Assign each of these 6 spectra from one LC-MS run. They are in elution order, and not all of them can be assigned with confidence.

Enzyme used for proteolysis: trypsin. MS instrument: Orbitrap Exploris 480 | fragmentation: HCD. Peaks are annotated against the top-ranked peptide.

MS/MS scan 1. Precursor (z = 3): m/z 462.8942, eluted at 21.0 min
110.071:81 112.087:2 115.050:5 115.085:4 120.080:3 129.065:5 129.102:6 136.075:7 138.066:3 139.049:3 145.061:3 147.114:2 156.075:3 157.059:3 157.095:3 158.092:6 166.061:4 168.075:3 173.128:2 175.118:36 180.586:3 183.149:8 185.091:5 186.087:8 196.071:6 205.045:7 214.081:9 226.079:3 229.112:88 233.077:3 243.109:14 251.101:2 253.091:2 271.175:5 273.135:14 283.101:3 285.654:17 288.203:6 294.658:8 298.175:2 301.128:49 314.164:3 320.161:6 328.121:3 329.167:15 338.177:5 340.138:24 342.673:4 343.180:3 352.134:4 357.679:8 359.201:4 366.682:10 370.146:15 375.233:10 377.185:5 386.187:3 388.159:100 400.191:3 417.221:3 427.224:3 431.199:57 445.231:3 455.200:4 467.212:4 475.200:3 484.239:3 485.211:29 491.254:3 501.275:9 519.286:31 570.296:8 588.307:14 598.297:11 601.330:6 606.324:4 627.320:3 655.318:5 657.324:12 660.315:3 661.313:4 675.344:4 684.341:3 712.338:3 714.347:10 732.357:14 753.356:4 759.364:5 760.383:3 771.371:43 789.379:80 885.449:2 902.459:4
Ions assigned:
175.118,y1
288.203,y2
375.233,y3
519.286,y5
588.307,y6
294.658,y6^2
675.344,y7
338.177,y7^2
732.357,y8
366.682,y8^2
789.379,y9
902.459,y10
301.128,b2
388.159,b3
485.211,b4
243.109,b4^2
598.297,b5
655.318,b6
712.338,b7
400.191,b8^2
158.092,y1-17
271.175,y2-17
445.231,y4-17
501.275,y5-18
570.296,y6-18
285.654,y6-18^2
657.324,y7-18
329.167,y7-18^2
714.347,y8-18
357.679,y8-18^2
771.371,y9-18
386.187,y9-18^2
885.449,y10-17
491.254,y11-18^2
370.146,b3-18
273.135,a2
627.320,a6
684.341,a7
115.050,int. GG
129.065,int. SS(-h2o)-28
139.049,int. SS(-h2o)-18
145.061,int. GS
157.059,int. SS(-h2o)
157.095,int. SP-28
185.091,int. SP
196.071,int. GSS(-h2o)-18
214.081,int. GSS(-h2o)
251.101,int. YS
298.175,int. SPI
110.071,immonium H
112.087,immonium R-17
136.075,immonium Y
Ranking:
* HYSPIGGSS(-h2o)GSSIR - strong
* HYSPIGGSSGS(-h2o)SIR - very weak
Positional isomers that this scan does not fully resolve.
Calculated monoisotopic mass: 1385.6688 Da | Share of listed intensity explained: 70% | Bond coverage: 11 of 13

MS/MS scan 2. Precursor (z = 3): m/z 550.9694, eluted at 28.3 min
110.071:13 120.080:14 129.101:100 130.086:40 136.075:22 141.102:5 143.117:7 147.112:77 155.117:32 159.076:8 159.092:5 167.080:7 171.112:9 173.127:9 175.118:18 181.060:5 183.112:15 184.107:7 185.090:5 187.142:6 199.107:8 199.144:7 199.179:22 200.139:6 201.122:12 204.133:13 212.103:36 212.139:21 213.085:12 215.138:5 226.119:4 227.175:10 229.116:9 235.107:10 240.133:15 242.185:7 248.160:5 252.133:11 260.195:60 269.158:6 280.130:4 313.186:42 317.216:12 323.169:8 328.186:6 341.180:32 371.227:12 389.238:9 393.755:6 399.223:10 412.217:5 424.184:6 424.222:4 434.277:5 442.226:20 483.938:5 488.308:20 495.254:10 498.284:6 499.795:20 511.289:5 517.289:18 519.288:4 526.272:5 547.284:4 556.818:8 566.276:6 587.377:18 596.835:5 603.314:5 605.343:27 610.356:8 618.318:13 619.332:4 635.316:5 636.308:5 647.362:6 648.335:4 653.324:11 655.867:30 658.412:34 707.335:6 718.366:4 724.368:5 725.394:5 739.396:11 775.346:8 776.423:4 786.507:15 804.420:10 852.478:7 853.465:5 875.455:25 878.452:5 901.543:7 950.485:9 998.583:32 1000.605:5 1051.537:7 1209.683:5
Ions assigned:
147.112,y1
260.195,y2
389.238,y3
488.308,y4
587.377,y5
658.412,y6
786.507,y7
393.755,y7^2
901.543,y8
998.583,y9
499.795,y9^2
556.818,y10^2
1209.683,y11
605.343,y11^2
655.867,y12^2
498.284,y14^3
517.289,y15^3
159.076,b2
341.180,b4
442.226,b5
653.324,b7
129.101,y1-18
130.086,y1-17
242.185,y2-18
371.227,y3-18
596.835,y11-17^2
647.362,y12-17^2
323.169,b4-18
424.222,b5-18
635.316,b7-18
313.186,a4
240.133,int. GT(-h2o)V
328.186,int. VVE
399.223,int. AVVE
412.217,int. VTPN
424.184,int. PNPD
511.289,int. PDKAV
610.356,int. PDKAVV
Ranking:
* TGT(-h2o)VTPNPDKAVVEIK - moderate
* T(-h2o)GTVTPNPDKAVVEIK - very weak
Positional isomers that this scan does not fully resolve.

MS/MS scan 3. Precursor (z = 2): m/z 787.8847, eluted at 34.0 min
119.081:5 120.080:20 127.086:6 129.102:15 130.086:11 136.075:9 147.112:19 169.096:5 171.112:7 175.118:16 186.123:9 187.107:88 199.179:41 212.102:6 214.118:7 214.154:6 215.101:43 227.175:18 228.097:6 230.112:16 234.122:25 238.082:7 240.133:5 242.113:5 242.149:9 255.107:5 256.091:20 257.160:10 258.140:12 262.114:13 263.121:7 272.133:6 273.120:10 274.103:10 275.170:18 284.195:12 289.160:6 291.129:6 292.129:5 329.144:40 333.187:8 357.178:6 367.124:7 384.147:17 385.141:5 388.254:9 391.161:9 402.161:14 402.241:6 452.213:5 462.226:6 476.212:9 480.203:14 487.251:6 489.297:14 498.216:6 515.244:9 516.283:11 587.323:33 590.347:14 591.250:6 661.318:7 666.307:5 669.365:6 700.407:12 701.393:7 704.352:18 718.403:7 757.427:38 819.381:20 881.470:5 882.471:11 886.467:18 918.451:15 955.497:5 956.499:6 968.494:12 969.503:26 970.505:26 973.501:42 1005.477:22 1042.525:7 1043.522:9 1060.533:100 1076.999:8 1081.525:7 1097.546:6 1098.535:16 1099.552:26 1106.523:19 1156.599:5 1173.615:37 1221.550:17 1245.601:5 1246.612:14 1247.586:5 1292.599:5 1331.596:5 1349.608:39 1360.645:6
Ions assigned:
175.118,y1
289.160,y2
402.241,y3
516.283,y4
587.323,y5
700.407,y6
757.427,y7
886.467,y8
973.501,y9
487.251,y9^2
1060.533,y10
1173.615,y11
274.103,b3
402.161,b4
515.244,b5
272.133,y2-17
955.497,y9-18
1042.525,y10-18
1156.599,y11-17
256.091,b3-18
384.147,b4-18
498.216,b5-17
242.149,int. GIA
956.499,y9-18 13C
1043.522,y10-18 13C
Ranking:
* N(deam)GTQLSSEGIANLNR - strong
Calculated monoisotopic mass: 1573.7696 Da | Share of listed intensity explained: 31% | Bond coverage: 12 of 14

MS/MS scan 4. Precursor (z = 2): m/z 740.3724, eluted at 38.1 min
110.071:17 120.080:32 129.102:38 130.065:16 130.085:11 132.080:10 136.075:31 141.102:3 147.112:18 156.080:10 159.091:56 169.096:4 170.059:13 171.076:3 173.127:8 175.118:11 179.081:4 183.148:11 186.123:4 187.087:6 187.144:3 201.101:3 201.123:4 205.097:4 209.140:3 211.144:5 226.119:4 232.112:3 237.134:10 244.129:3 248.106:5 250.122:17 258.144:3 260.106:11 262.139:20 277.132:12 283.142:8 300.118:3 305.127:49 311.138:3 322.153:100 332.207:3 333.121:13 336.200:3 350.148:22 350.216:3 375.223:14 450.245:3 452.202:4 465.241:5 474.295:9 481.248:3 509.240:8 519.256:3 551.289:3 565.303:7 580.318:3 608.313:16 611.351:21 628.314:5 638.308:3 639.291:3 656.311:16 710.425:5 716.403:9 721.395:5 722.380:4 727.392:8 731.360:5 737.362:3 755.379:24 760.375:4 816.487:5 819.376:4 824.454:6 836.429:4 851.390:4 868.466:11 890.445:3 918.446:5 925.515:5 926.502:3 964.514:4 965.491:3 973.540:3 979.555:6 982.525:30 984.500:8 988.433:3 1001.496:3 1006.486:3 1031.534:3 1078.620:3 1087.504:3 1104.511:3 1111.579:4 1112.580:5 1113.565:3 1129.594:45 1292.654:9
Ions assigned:
147.112,y1
262.139,y2
375.223,y3
474.295,y4
611.351,y5
710.425,y6
824.454,y7
925.515,y8
982.525,y9
1129.594,y10
565.303,y10^2
1292.654,y11
350.148,b2
1104.511,b9
129.102,y1-18
130.085,y1-17
244.129,y2-18
964.514,y9-18
965.491,y9-17
1111.579,y10-18
1112.580,y10-17
988.433,b8-17
1087.504,b9-17
322.153,a2
731.360,parent-17^2
205.097,int. FG
209.140,int. VH-28
237.134,int. VH
283.142,int. YF-28
311.138,int. YF
336.200,int. VHV
350.216,int. HVI
450.245,int. NVHV
465.241,int. HVID
110.071,immonium H
120.080,immonium F
136.075,immonium Y
159.091,immonium W
Ranking:
* WYFGTNVHVIDK at M+1 - very strong
Calculated monoisotopic mass: 1477.7354 Da | Share of listed intensity explained: 57% | Bond coverage: 11 of 11

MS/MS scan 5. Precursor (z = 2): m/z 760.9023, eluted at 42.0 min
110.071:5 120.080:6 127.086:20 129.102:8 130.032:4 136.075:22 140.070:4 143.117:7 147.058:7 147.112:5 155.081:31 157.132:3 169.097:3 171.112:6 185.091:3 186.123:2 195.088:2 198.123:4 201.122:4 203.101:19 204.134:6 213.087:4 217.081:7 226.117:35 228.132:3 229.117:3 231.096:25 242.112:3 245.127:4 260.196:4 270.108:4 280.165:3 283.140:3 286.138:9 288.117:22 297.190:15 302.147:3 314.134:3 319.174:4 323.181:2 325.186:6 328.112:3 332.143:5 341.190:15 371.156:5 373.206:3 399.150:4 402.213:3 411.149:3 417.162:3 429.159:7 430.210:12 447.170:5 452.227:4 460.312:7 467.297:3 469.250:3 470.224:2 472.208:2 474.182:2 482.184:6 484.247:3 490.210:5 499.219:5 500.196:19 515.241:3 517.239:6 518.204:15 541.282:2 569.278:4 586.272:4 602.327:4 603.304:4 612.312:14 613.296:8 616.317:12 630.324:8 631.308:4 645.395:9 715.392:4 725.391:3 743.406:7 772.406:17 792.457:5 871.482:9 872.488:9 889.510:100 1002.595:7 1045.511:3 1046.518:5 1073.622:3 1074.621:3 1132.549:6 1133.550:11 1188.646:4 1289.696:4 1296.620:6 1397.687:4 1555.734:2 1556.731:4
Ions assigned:
147.112,y1
260.196,y2
460.312,y4
645.395,y6
792.457,y7
889.510,y8
1002.595,y9
1073.622,y10
1188.646,y11
1289.696,y12
231.096,b2
332.143,b3
447.170,b4
518.204,b5
129.102,y1-18
872.488,y8-17
213.087,b2-18
314.134,b3-18
429.159,b4-18
500.196,b5-18
203.101,a2
490.210,a5
270.108,int. TDA-18
288.117,int. TDA
302.147,int. PFG
417.162,int. ETDA
517.239,int. PFGQS
630.324,int. PFGQSI
120.080,immonium F
1074.621,y10 13C
Ranking:
* TETDAIPFGQSIIK at M+1 - very strong
Calculated monoisotopic mass: 1518.7930 Da | Share of listed intensity explained: 42% | Bond coverage: 10 of 13

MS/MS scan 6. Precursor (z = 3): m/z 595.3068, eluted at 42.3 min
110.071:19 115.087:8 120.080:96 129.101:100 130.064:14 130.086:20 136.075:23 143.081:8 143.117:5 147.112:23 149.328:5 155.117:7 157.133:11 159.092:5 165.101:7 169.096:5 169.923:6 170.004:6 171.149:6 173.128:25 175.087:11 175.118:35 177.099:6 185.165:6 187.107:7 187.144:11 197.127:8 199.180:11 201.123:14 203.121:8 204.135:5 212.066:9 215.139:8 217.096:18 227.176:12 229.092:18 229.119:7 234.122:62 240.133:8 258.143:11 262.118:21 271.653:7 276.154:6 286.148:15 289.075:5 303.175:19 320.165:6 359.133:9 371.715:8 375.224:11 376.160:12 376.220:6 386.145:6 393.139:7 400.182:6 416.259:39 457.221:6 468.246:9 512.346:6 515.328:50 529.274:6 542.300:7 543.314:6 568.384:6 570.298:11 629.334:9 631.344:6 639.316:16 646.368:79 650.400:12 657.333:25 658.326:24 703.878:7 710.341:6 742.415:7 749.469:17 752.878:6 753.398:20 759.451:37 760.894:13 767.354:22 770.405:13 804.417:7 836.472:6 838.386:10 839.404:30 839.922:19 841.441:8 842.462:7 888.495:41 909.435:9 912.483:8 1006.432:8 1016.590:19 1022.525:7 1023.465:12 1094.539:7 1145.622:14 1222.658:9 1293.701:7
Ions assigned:
175.118,y1
303.175,y2
416.259,y3
515.328,y4
646.368,y5
759.451,y6
888.495,y7
1016.590,y8
1145.622,y9
703.878,y11^2
760.894,y12^2
262.118,b2
376.160,b3
286.148,y2-17
629.334,y5-17
742.415,y6-17
371.715,y6-17^2
359.133,b3-17
1006.432,b8-17
234.122,a2
229.092,int. NN
240.133,int. EK-18
258.143,int. EK
120.080,immonium F
Ranking:
* NFNNFEKEIMVIQR at M+2 - very strong
Calculated monoisotopic mass: 1780.8930 Da | Share of listed intensity explained: 42% | Bond coverage: 11 of 13